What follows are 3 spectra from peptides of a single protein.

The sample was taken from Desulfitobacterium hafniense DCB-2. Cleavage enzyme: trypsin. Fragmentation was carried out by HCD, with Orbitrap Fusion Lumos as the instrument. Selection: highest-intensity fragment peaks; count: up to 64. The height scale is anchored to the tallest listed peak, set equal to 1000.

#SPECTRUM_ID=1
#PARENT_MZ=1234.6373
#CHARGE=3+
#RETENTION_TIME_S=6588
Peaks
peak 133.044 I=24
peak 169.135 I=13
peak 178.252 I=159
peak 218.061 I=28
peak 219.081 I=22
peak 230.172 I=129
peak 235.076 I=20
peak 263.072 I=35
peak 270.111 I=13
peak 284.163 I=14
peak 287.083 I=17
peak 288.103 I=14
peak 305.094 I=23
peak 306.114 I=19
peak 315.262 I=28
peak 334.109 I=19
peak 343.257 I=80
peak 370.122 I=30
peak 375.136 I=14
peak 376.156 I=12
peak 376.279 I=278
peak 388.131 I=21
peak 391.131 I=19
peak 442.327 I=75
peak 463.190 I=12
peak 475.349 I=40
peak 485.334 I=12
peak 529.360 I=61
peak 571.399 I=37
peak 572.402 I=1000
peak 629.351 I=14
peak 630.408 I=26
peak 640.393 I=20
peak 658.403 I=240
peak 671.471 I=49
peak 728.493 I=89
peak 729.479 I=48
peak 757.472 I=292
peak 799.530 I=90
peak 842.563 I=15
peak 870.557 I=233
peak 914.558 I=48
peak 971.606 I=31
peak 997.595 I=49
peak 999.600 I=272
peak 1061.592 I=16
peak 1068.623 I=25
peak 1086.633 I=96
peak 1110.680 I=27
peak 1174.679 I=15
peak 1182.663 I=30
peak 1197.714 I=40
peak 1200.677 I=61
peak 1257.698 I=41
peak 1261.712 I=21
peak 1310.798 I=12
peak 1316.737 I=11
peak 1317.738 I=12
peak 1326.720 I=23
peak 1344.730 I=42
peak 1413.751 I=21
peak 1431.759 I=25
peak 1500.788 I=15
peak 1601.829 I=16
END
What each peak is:
  133.044 imm C(cam)
  218.061 internal-C[Carbamidomethyl]G
  219.081 internal-M[Oxidation]A
  230.172 intact tag
  235.076 internal-SM[Oxidation]
  263.072 internal-M[Oxidation]D
  287.083 internal-C[Carbamidomethyl]GS-H2O
  288.103 internal-SM[Oxidation]A-H2O
  305.094 internal-C[Carbamidomethyl]GS
  306.114 internal-SM[Oxidation]A
  315.262 a1
  334.109 internal-M[Oxidation]DA
  343.257 b1
  376.156 internal-LM[Oxidation]D
  376.279 y1
  391.131 internal-M[Oxidation]DAG
  442.327 b2
  463.190 internal-SLM[Oxidation]D
  475.349 y2
  529.360 b3
  572.402 y3
  630.408 a4
  640.393 b4-H2O
  658.403 b4
  671.471 y4
  728.493 y5
  729.479 a5
  757.472 b5
  799.530 y6
  842.563 a6
  870.557 b6
  914.558 y7
  971.606 a7
  997.595 y8-CH4SO
  999.600 b7
  1061.592 y8
  1068.623 b8-H2O
  1086.633 b8
  1110.680 y9-CH4SO
  1174.679 y9
  1182.663 b9-H2O
  1197.714 y10-CH4SO
  1200.677 b9
  1257.698 b10
  1261.712 y10
  1310.798 y11-CH4SO
  1316.737 a11
  1317.738 a11 M+1
  1326.720 b11-H2O
  1344.730 b11
  1413.751 b12-H2O
  1431.759 b12
  1500.788 b13-H2O
  1601.829 b14-CH4SO
Ranking: {"[TMT6plex]-LVSEVLESNGSSSM[Oxidation]ASVC[Carbamidomethyl]GSTLSLM[Oxidation]DAGVPVK[TMT6plex]": "99%"}

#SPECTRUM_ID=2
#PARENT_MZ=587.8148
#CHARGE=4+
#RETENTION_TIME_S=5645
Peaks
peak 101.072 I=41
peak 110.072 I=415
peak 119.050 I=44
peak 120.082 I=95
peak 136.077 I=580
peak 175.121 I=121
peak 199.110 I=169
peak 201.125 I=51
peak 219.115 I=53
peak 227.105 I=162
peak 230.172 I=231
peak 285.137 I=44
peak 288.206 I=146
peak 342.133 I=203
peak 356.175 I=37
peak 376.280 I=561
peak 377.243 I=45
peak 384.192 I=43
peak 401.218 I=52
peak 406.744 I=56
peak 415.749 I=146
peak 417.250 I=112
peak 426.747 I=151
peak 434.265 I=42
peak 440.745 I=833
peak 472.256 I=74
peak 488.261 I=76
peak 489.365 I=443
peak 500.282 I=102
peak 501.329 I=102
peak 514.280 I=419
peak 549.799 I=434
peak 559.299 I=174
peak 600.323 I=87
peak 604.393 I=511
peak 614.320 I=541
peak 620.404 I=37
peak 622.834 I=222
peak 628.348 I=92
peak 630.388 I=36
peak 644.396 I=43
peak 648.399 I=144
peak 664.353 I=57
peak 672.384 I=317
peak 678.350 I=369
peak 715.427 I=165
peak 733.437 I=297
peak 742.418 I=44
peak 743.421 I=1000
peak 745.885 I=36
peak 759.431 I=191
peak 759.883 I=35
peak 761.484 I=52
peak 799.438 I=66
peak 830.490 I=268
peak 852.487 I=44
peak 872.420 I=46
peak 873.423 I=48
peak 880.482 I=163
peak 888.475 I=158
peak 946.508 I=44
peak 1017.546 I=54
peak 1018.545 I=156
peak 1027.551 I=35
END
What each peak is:
  101.072 imm Q
  110.072 imm H
  120.082 imm F
  136.077 imm Y
  199.110 internal-PE-CO
  219.115 internal-FA
  227.105 internal-PE
  230.172 intact tag
  285.137 internal-HF
  342.133 internal-PED
  356.175 internal-AHF
  376.280 y1
  406.744 y5-H2O++
  415.749 y5++
  440.745 b6++
  488.261 b2
  489.365 y2
  514.280 b7++
  549.799 b8++
  559.299 b3
  604.393 y3
  614.320 b9++
  672.384 b4
  678.350 b10++
  715.427 y4-H2O
  733.437 y4
  743.421 b5
  759.883 b11++
  830.490 y5
  852.487 a6
  880.482 b6
  1027.551 b7
Ranking: {"[TMT6plex]-EEALAHFAEQYPEDLK[TMT6plex]": "99%"}
Likely also present: [TMT6plex]-FGPLDELR, 2+, precursor 588.34. Ions: y1 175.121, y2 288.206, y3 417.250, b2 434.265, y6 742.418, b5 759.431, y7 799.438, b6 888.475

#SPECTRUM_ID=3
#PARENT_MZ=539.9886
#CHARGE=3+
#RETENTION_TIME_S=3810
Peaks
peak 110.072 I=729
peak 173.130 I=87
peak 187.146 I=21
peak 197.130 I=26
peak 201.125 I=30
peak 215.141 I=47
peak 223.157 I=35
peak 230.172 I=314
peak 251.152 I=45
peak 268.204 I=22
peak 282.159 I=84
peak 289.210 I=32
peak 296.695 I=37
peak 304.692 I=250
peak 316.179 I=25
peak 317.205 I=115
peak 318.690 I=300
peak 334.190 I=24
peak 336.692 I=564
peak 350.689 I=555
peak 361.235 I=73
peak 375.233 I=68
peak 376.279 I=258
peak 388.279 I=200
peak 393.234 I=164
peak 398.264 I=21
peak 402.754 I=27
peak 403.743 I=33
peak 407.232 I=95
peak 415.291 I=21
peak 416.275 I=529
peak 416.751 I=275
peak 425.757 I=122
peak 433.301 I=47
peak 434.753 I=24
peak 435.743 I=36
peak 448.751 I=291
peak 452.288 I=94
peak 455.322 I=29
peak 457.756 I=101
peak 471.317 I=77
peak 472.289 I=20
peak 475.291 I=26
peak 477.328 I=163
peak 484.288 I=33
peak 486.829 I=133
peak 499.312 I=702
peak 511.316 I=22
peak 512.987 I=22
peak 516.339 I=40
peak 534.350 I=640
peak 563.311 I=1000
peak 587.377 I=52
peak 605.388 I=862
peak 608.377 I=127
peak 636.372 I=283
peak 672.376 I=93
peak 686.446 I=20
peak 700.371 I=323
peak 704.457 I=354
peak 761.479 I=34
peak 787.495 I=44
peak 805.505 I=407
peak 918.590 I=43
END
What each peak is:
  110.072 imm H
  173.130 internal-TV-CO
  187.146 internal-LT-CO
  197.130 internal-LT-H2O
  201.125 internal-TV
  215.141 internal-LT
  223.157 internal-HL-CO
  230.172 intact tag
  251.152 internal-HL
  289.210 a1
  317.205 b1
  350.689 b4++
  376.279 y1
  388.279 a2
  398.264 b2-H2O
  407.232 b5++
  416.275 b2
  448.751 b6-H2O++
  457.756 b6++
  477.328 y2
  499.312 b3-CH4SO
  516.339 y3-H2O
  534.350 y3
  563.311 b3
  587.377 y4-H2O
  605.388 y4
  636.372 b4-CH4SO
  672.376 a4
  686.446 y5-H2O
  700.371 b4
  704.457 y5
  787.495 y6-H2O
  805.505 y6
  918.590 y7
Ranking: {"[TMT6plex]-SVM[Oxidation]HLTVAGTK[TMT6plex]": "99%"}

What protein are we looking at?
Polyribonucleotide nucleotidyltransferase (pnp, B8FR00).

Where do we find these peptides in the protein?
SVMHLTVAGTK (174-184), EEALAHFAEQYPEDLK (281-296), LVSEVLESNGSSSMASVCGSTLSLMDAGVPVK (432-463).

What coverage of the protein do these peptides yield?
Residue count: 59 covered of 723 total (8%).